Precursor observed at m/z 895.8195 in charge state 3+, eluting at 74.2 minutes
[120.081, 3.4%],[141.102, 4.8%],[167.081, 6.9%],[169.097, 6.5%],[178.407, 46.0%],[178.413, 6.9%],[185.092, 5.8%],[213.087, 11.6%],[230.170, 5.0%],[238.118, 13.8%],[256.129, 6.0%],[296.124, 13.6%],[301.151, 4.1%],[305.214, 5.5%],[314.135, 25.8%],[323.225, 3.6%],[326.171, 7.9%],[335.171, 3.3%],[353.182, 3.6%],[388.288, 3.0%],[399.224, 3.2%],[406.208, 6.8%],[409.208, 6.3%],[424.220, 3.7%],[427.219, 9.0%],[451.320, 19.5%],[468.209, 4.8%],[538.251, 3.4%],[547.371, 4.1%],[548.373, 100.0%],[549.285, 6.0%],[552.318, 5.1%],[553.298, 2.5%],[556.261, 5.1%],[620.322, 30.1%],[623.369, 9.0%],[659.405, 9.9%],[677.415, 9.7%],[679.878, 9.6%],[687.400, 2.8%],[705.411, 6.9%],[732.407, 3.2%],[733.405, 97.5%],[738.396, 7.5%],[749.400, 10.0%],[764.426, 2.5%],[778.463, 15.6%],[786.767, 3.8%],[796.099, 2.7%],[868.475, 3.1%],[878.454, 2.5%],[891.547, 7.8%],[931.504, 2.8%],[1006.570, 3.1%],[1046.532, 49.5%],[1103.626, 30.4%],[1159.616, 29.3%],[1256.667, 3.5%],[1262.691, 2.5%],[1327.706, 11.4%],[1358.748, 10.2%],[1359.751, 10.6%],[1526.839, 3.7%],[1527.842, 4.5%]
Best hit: (tmtpro)-S(fo)EALPTDLPAPSAPDLTEPK(tmtpro), 0.90
Modified residues: a TMTpro tag on the N-terminus, formylation on S1 and a TMTpro tag on K20
Theoretical neutral mass: 2684.4406 Da
Bond coverage: 15 of 19
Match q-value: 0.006
Source protein: Glucosidase 2 subunit beta (PRKCSH, P14314)
Protein's organism: Homo sapiens
Neutral mass: 2684.437 Da
Fragment annotation: 451.32 y1 | 548.37 y2 | 677.42 y3 | 778.46 y4 | 891.55 y5 | 1006.57 y6 | 1103.63 y7 | 552.32 y7++ | 1358.75 y10 | 679.88 y10++ | 1526.84 y12 | 549.29 b2 | 620.32 b3 | 733.41 b4 | 931.50 b6 | 1046.53 b7 | 1159.62 b8 | 1256.67 b9 | 1327.71 b10 | 659.41 y3-H2O | 705.41 a4 | 141.10 internal PA-CO | 167.08 internal PS-H2O | 169.10 internal PA | 185.09 internal PS | 213.09 internal PD | 238.12 internal APS-H2O | 256.13 internal APS | 296.12 internal PTD-H2O | 314.14 internal PTD | 326.17 internal DLP | 353.18 internal PAPS | 424.22 internal PAPSA | 427.22 internal LPTD | 468.21 internal PSAPD | 556.26 internal PDLTE | 305.21 tag ion | 1359.75 y10 isotope | 1527.84 y12 isotope

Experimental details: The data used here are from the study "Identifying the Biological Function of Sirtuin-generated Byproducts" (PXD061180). The sample is from Homo sapiens. Cleavage enzyme: trypsin. Acquisition: HCD on Orbitrap Fusion Lumos.